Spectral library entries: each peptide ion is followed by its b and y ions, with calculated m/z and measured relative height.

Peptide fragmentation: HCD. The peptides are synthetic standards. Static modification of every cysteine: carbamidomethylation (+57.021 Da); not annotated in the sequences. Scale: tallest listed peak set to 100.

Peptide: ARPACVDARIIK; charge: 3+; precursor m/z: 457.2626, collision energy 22
[
mz: 300.71, int: 100 <y5²⁺>
mz: 555.80, int: 20 <b10²⁺>
mz: 612.34, int: 80 <b11²⁺>
mz: 770.36, int: 40 <b7>
]

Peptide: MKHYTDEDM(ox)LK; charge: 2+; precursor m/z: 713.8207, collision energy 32
[
mz: 147.11, int: 15 <y1>
mz: 260.14, int: 22 <b2>
mz: 260.20, int: 8 <y2>
mz: 397.20, int: 16 <b3>
mz: 407.23, int: 12 <y3>
mz: 510.71, int: 4 <b8²⁺>
mz: 522.26, int: 6 <y4>
mz: 560.26, int: 10 <b4>
mz: 584.25, int: 100 <y9²⁺>
mz: 648.30, int: 7 <y10²⁺>
mz: 651.30, int: 11 <y5>
mz: 661.31, int: 2 <b5>
mz: 766.33, int: 8 <y6>
mz: 776.34, int: 4 <b6>
mz: 867.38, int: 34 <y7>
mz: 905.38, int: 2 <b7>
mz: 1020.41, int: 5 <b8>
mz: 1030.44, int: 47 <y8>
mz: 1167.50, int: 24 <y9>
mz: 1280.53, int: 2 <b10>
]

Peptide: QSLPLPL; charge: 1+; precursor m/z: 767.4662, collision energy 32
[
mz: 216.10, int: 10 <b2>
mz: 229.15, int: 100 <y2>
mz: 329.18, int: 16 <b3>
mz: 342.24, int: 2 <y3>
mz: 426.23, int: 10 <b4>
mz: 439.29, int: 15 <y4>
mz: 539.32, int: 3 <b5>
mz: 552.38, int: 4 <y5>
]

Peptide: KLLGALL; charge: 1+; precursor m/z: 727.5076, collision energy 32
[
mz: 242.19, int: 11 <b2>
mz: 245.19, int: 16 <y2>
mz: 316.22, int: 3 <y3>
mz: 355.27, int: 32 <b3>
mz: 373.24, int: 4 <y4>
mz: 412.29, int: 12 <b4>
mz: 483.33, int: 83 <b5>
mz: 486.33, int: 18 <y5>
mz: 596.41, int: 100 <b6>
mz: 599.41, int: 8 <y6>
]

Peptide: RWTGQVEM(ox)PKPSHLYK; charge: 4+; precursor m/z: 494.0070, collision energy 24
[
mz: 147.11, int: 4 <y1>
mz: 251.13, int: 3 <b4²⁺>
mz: 310.18, int: 5 <y2>
mz: 315.16, int: 14 <b5²⁺>
mz: 323.86, int: 1 <y8³⁺>
mz: 343.19, int: 9 <b2>
mz: 364.70, int: 4 <b6²⁺>
mz: 372.71, int: 1 <y6²⁺>
mz: 372.87, int: 4 <y9³⁺>
mz: 415.88, int: 3 <y10³⁺>
mz: 423.26, int: 5 <y3>
mz: 429.22, int: 3 <b7²⁺>
mz: 444.24, int: 17 <b3>
mz: 448.90, int: 13 <y11³⁺>
mz: 485.28, int: 21 <y8²⁺>
mz: 491.59, int: 5 <y12³⁺>
mz: 501.26, int: 36 <b4>
mz: 502.73, int: 3 <b8²⁺>
mz: 510.60, int: 1 <y13³⁺>
mz: 517.59, int: 4 <b13³⁺>
mz: 558.80, int: 18 <y9²⁺>
mz: 609.64, int: 3 <b15³⁺>
mz: 615.31, int: 5 <b10²⁺>
mz: 623.32, int: 71 <y10²⁺>
mz: 629.32, int: 47 <b5>
mz: 663.83, int: 4 <b11²⁺>
mz: 672.85, int: 100 <y11²⁺>
mz: 707.35, int: 1 <b12²⁺>
mz: 728.38, int: 21 <b6>
mz: 736.88, int: 18 <y12²⁺>
mz: 744.40, int: 8 <y6>
mz: 765.39, int: 9 <y13²⁺>
mz: 857.43, int: 4 <b7>
mz: 969.55, int: 5 <y8>
]

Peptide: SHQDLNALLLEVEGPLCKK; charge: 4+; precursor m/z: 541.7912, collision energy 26
[
mz: 147.11, int: 4 <y1>
mz: 225.10, int: 2 <b2>
mz: 275.21, int: 2 <y2>
mz: 291.14, int: 2 <b5²⁺>
mz: 348.16, int: 7 <b6²⁺>
mz: 351.70, int: 4 <y6²⁺>
mz: 353.16, int: 1 <b3>
mz: 383.68, int: 21 <b7²⁺>
mz: 391.55, int: 2 <y10³⁺>
mz: 440.22, int: 6 <b8²⁺>
mz: 465.76, int: 12 <y8²⁺>
mz: 468.18, int: 14 <b4>
mz: 530.28, int: 28 <y9²⁺>
mz: 581.27, int: 11 <b5>
mz: 586.82, int: 80 <y10²⁺>
mz: 643.36, int: 100 <y11²⁺>
mz: 645.38, int: 5 <y5>
mz: 667.36, int: 8 <b12²⁺>
mz: 695.31, int: 19 <b6>
mz: 699.90, int: 28 <y12²⁺>
mz: 702.40, int: 20 <y6>
mz: 735.42, int: 16 <y13²⁺>
mz: 766.35, int: 49 <b7>
mz: 792.44, int: 6 <y14²⁺>
mz: 831.44, int: 16 <y7>
mz: 865.46, int: 2 <b16²⁺>
mz: 879.43, int: 18 <b8>
mz: 930.51, int: 12 <y8>
mz: 992.52, int: 4 <b9>
mz: 1059.55, int: 8 <y9>
mz: 1172.63, int: 2 <y10>
]

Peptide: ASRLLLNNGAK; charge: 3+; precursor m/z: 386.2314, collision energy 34
[
mz: 147.11, int: 46 <y1>
mz: 158.09, int: 3 <b3²⁺>
mz: 159.08, int: 3 <b2>
mz: 214.63, int: 4 <b4²⁺>
mz: 218.15, int: 17 <y2>
mz: 271.18, int: 3 <b5²⁺>
mz: 275.17, int: 33 <y3>
mz: 315.18, int: 56 <b3>
mz: 389.21, int: 30 <y4>
mz: 428.26, int: 47 <b4>
mz: 499.81, int: 3 <y9²⁺>
mz: 503.26, int: 58 <y5>
mz: 541.35, int: 100 <b5>
mz: 543.32, int: 12 <y10²⁺>
mz: 616.34, int: 22 <y6>
mz: 654.43, int: 18 <b6>
mz: 768.47, int: 8 <b7>
mz: 939.54, int: 3 <b9>
]

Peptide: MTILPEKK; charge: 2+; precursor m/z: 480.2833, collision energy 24
[
mz: 147.11, int: 8 <y1>
mz: 233.10, int: 61 <b2>
mz: 275.21, int: 34 <y2>
mz: 307.70, int: 1 <y5²⁺>
mz: 346.18, int: 30 <b3>
mz: 364.24, int: 13 <y6²⁺>
mz: 404.25, int: 1 <y3>
mz: 414.76, int: 25 <y7²⁺>
mz: 459.26, int: 15 <b4>
mz: 501.30, int: 96 <y4>
mz: 614.39, int: 59 <y5>
mz: 685.36, int: 8 <b6>
mz: 727.47, int: 100 <y6>
mz: 813.45, int: 1 <b7>
mz: 828.52, int: 57 <y7>
]

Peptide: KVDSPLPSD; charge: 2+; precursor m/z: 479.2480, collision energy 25
[
mz: 134.04, int: 6 <y1>
mz: 221.08, int: 3 <y2>
mz: 318.13, int: 100 <y3>
mz: 320.69, int: 1 <b6²⁺>
mz: 343.20, int: 3 <b3>
mz: 369.21, int: 6 <b7²⁺>
mz: 412.73, int: 4 <b8²⁺>
mz: 430.23, int: 3 <b4>
mz: 527.28, int: 2 <b5>
mz: 528.27, int: 2 <y5>
mz: 615.30, int: 1 <y6>
mz: 640.37, int: 98 <b6>
mz: 824.45, int: 5 <b8>
]